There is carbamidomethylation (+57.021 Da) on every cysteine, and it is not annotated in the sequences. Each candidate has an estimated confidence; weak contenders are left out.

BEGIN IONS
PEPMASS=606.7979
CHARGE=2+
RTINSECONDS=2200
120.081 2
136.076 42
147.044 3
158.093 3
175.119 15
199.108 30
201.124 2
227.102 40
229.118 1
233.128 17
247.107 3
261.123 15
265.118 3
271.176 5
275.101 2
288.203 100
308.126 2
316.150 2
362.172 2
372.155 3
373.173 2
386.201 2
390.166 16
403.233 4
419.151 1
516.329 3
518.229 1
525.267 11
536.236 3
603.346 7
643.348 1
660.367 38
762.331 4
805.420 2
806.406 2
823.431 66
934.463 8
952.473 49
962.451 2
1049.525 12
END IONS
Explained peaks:
- y1, 175.12
- y2, 288.20
- y3, 403.23
- y5, 603.35
- y6, 660.37
- y7, 823.43
- y8, 952.47
- y9, 1049.53
- y9²⁺, 525.27
- b2, 261.12
- b3, 390.17
- y1-NH3, 158.09
- y2-NH3, 271.18
- y3-NH3, 386.20
- y7-H2O, 805.42
- y7-NH3, 806.41
- y8-H2O, 934.46
- b3-H2O, 372.16
- a2, 233.13
- a3, 362.17
- int(PE-CO), 199.11
- int(SL), 201.12
- int(PE), 227.10
- int(LD), 229.12
- int(YGS), 308.13
- int(SLD), 316.15
- int(GSLD), 373.17
- Imm-Y, 136.08
Candidate: YPEYGSLDLR - confident
Modifications: none
Calculated monoisotopic mass: 1211.5823 Da
Intensity explained: 95%
Backbone bonds with an ion: 8 of 9
Observed mass: 1211.581 Da

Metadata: Experimental condition: run type: standard. Fragmentation by HCD. Origin: chemical peptide synthesis.